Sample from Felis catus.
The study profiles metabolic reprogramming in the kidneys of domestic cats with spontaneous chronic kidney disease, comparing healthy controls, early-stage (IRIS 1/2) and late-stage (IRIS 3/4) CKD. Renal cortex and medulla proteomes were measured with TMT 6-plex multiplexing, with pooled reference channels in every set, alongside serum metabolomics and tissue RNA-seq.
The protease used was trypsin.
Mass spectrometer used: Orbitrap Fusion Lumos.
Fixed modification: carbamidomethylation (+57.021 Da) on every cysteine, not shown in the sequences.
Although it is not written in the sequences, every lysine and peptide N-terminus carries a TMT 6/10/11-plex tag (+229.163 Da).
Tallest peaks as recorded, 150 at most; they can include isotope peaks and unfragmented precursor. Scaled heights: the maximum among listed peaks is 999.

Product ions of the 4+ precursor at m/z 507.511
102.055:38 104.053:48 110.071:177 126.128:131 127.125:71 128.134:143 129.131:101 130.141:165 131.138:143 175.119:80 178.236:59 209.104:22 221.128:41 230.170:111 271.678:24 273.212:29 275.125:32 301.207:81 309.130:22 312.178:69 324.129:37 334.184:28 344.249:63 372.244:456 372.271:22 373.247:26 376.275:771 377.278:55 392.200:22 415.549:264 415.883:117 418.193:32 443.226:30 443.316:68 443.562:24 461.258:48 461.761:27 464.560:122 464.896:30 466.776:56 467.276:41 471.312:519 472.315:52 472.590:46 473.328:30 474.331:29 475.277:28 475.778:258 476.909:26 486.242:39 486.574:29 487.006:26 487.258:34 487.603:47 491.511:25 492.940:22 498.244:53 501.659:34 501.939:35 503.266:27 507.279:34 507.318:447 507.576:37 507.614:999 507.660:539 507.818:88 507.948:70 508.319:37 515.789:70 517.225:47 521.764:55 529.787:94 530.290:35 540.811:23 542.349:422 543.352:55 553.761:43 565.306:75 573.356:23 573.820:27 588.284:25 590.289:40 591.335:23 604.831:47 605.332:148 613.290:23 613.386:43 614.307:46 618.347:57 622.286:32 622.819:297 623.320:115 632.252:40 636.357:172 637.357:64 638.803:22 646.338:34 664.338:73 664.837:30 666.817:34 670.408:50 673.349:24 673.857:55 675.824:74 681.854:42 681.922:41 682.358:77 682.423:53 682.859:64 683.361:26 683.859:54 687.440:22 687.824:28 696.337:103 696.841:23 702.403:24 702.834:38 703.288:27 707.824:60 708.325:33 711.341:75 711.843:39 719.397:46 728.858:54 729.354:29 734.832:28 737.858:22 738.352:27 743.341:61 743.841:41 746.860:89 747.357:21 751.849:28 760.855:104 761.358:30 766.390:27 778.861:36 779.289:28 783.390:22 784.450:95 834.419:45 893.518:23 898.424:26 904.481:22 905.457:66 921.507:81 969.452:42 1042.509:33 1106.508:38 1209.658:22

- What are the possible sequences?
  AAVAAGNHHADM(ox)EMK - 0.99

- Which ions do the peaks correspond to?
  imm E at 102.06; imm M at 104.05; imm H at 110.07; reporter at 126.13; reporter at 127.13; reporter at 128.13; reporter at 129.13; reporter at 130.14; reporter at 131.14; int(HA) at 209.10; whole tag at 230.17; a1 at 273.21; int(HH) at 275.13; b1 at 301.21; int(GNH) at 309.13; int(HAD) at 324.13; a2 at 344.25; b2 at 372.24; b2 13C at 373.25; y1 at 376.28; y1 13C at 377.28; y4^2+ at 392.20; b11^3+ at 415.55; b11^3+ 13C at 415.88; a3 at 443.32; b8^2+ at 461.26; b8^2+ 13C at 461.76; b12^3+ at 464.56; b12^3+ 13C at 464.90; b3 at 471.31; b3 13C at 472.32; parent-CH4SO^4+ at 491.51; y7-CH4SO^2+ at 521.76; b9^2+ at 529.79; b9^2+ 13C at 530.29; b4 at 542.35; b4 13C at 543.35; y7^2+ at 553.76; b10^2+ at 565.31; y8-CH4SO^2+ at 590.29; y8-H2O^2+ at 613.29; b5 at 613.39; b11-NH3^2+ at 614.31; y3-H2O at 618.35; y8^2+ at 622.29; b11^2+ at 622.82; b11^2+ 13C at 623.32; y3 at 636.36; y3 13C at 637.36; b6 at 670.41; y10-CH4SO^2+ at 675.82; b12-NH3^2+ at 687.82; b12^2+ at 696.34; b12^2+ 13C at 696.84; y10^2+ at 707.82; y10^2+ 13C at 708.33; y11-CH4SO^2+ at 711.34; y11-CH4SO^2+ 13C at 711.84; y4-CH4SO at 719.40; y11-NH3^2+ at 734.83; y11^2+ at 743.34; y11^2+ 13C at 743.84; y12-CH4SO^2+ at 746.86; y12-CH4SO^2+ 13C at 747.36; b13-H2O^2+ at 751.85; b13^2+ at 760.86; b13^2+ 13C at 761.36; y12^2+ at 778.86; y4 at 783.39; b7 at 784.45; y5-CH4SO at 834.42; a8 at 893.52; y5 at 898.42; b8-NH3 at 904.48; y6-CH4SO at 905.46; b8 at 921.51; y6 at 969.45; y7 at 1106.51

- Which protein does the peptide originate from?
  peptidylprolyl isomerase (FKBP4, A0ABI7Z705), residues 427 to 441.

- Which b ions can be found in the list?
  b1, b2, b3, b4, b5, b6, b7, b8, b9, b10, b11, b12 and b13.